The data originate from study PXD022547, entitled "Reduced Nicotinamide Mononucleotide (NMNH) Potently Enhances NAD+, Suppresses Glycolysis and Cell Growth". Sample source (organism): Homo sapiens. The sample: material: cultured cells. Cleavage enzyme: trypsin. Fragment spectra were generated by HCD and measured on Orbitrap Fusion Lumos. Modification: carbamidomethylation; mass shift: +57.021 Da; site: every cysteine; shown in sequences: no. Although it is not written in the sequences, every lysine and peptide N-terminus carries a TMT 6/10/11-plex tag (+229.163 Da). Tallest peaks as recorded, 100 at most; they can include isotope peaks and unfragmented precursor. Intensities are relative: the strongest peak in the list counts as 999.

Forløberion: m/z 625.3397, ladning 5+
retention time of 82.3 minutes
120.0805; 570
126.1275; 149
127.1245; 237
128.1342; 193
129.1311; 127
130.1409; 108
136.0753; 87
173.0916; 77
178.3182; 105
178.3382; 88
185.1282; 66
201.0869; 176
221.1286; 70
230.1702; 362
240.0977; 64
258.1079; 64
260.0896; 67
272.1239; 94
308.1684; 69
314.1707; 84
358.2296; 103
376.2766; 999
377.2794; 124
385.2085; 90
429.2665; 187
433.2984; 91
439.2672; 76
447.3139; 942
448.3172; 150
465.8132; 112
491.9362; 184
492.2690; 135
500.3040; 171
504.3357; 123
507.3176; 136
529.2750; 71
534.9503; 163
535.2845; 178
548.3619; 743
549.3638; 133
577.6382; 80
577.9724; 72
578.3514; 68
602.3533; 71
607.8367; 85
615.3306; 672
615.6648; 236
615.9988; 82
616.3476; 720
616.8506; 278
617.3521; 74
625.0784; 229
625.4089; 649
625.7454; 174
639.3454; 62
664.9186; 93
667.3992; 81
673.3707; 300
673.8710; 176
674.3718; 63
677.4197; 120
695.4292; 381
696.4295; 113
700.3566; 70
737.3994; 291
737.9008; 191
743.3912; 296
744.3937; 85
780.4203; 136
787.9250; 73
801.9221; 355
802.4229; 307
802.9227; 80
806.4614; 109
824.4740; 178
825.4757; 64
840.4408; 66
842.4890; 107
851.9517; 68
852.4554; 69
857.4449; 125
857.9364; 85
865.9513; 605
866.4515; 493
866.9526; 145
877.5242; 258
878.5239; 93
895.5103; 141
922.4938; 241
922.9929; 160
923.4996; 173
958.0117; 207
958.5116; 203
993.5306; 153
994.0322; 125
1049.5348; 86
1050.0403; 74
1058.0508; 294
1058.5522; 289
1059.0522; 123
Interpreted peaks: {"376.2766": "y1", "447.3139": "y2", "548.3619": "y3", "695.4292": "y4", "824.4740": "y5", "895.5103": "y6", "358.2296": "b1", "429.2665": "b2", "500.3040": "b3", "615.3306": "b4", "743.3912": "b5", "616.3476": "b7++", "673.3707": "b8++", "737.3994": "b9++", "801.9221": "b10++", "865.9513": "b11++", "922.4938": "b12++", "958.0117": "b13++", "993.5306": "b14++", "1058.0508": "b15++", "677.4197": "y4-H2O", "806.4614": "y5-H2O", "607.8367": "b7-NH3++", "857.4449": "b11-NH3++", "1049.5348": "b15-NH3++", "173.0916": "internal TA", "185.1282": "internal LA", "201.0869": "internal AE", "240.0977": "internal QE-H2O", "258.1079": "internal QE", "272.1239": "internal AAE", "314.1707": "internal AEL", "385.2085": "internal LAAE", "120.0805": "immonium F", "230.1702": "intact tag", "126.1275": "tag reporter", "127.1245": "tag reporter", "128.1342": "tag reporter", "129.1311": "tag reporter", "130.1409": "tag reporter", "377.2794": "y1 isotope", "448.3172": "y2 isotope", "549.3638": "y3 isotope", "616.8506": "b7++ isotope", "617.3521": "b7++ 2nd isotope", "673.8710": "b8++ isotope", "674.3718": "b8++ 2nd isotope", "696.4295": "y4 isotope", "737.9008": "b9++ isotope", "744.3937": "b5 isotope", "802.4229": "b10++ isotope", "802.9227": "b10++ 2nd isotope", "825.4757": "y5 isotope", "866.4515": "b11++ isotope", "866.9526": "b11++ 2nd isotope", "922.9929": "b12++ isotope", "923.4996": "b12++ 2nd isotope", "958.5116": "b13++ isotope", "994.0322": "b14++ isotope", "1050.0403": "b15-NH3++ isotope", "1058.5522": "b15++ isotope", "1059.0522": "b15++ 2nd isotope"}
Candidates:
- QAADQMKNQEQLAAELAEFTAK - very strong, 99%
Mods: only the fixed ones | Theoretical neutral mass: 3121.6686 Da | Share of listed intensity explained: 76% | Bond coverage: 20 of 21 | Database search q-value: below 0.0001 | Protein match: Radixin (RDX, P35241) | Residues: 406-427 | Taxon: Homo sapiens